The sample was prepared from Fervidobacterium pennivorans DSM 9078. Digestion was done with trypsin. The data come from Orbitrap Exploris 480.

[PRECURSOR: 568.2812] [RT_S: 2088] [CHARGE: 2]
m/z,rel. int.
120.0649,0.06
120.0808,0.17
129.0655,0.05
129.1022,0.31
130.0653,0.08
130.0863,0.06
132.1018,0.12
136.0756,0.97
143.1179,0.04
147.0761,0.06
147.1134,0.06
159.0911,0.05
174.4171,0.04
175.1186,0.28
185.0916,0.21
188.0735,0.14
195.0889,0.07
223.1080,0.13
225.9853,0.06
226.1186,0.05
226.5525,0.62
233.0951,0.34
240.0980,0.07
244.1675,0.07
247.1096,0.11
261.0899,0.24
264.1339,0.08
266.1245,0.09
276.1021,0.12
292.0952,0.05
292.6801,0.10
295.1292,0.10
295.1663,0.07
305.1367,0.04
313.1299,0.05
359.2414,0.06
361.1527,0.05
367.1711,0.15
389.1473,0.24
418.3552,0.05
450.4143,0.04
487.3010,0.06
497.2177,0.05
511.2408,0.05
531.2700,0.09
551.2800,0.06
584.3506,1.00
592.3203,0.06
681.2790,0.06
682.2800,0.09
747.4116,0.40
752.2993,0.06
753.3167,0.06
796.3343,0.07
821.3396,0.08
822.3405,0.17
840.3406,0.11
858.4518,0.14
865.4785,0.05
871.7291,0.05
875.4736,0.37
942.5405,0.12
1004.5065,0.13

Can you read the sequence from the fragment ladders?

The precursor m/z of 568.2812 at charge 2+ translates to a neutral mass of 1134.548 Da.

y series, read from the C-terminus, beginning at water plus a proton (19.018):
y1 175.1186: +156.1008 = R
y3 359.2414: +184.1228 = a mass that would fit A + L/I
y4 487.3010: +128.0596 = Q
y5 584.3506: +97.0496 = P
y6 747.4116: +163.0610 = Y
y7 875.4736: +128.0620 = Q
y8 1004.5065: +129.0329 = E
The whole peptide (MH+) lies 131.05 above the last y ion, matching M

In the b series, reading runs from the N-terminus and begins at a proton (1.007):
b2 261.0899: +260.0826 = a mass that would fit E + M
b3 389.1473: +128.0574 = Q

These steps get as far as MEQYPQ[gap 184.1228]R, leaving the gaps open.

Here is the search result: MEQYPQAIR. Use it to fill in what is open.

184.1228: AI, 184.121 by calculation
Total: 1134.549 Da calculated, 1134.548 Da from the precursor.

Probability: 99%
Assigned peaks:
175.12: y1
359.24: y3
487.30: y4
584.35: y5
292.68: y5++
747.41: y6
875.47: y7
1004.51: y8
261.09: b2
389.15: b3
858.45: y7-NH3
233.10: a2
361.15: a3
226.12: int(PQ)
136.08: imm. Y